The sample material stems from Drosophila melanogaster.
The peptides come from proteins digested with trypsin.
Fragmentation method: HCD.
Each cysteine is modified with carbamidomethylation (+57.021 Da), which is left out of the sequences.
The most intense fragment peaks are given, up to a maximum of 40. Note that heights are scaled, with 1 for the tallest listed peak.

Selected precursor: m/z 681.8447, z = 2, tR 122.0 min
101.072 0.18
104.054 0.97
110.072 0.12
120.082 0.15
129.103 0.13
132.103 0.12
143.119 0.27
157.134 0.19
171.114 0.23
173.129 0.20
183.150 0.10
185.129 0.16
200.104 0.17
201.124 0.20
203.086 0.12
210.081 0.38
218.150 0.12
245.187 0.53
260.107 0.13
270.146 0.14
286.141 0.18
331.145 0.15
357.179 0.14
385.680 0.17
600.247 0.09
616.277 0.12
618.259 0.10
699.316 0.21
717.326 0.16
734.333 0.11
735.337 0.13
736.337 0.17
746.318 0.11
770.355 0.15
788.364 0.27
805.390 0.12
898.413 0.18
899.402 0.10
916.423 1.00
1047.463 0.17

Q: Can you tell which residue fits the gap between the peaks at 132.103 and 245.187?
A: The gap amounts to 113.084; the matching residue is leucine or isoleucine (L/I) at residue mass 113.084.

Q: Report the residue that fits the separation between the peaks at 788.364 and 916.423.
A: Subtraction gives 128.059, which matches the residue mass of glutamine (Q) (128.059).

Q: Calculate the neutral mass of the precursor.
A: 1361.675 Da, i.e. (m/z − 1.00728) × 2.

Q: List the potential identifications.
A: VAMQDATAQMALL
How sure: firm

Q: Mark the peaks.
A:
101.072 immonium Q
104.054 immonium M
132.103 y1
143.119 a2
157.134 int(AL-CO)
171.114 b2
185.129 int(AL)
200.104 int(AQ)
203.086 int(AM)
245.187 y2
260.107 int(MQ)
331.145 int(AMQ)
616.277 b6
699.316 b7-H2O
717.326 b7
770.355 b8-H2O
788.364 b8
898.413 b9-H2O
899.402 b9-NH3
916.423 b9
1047.463 b10

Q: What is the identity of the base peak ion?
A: m/z 916.423 is assigned as b9, that is, the first 9 residues (VAMQDATAQ), charge 1+.

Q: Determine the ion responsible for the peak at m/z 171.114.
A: The m/z 171.114 peak is b2, meaning the first 2 residues (VA), charge 1+.

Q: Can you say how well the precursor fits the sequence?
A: Error +4.8 ppm vs. calculated m/z 681.8414.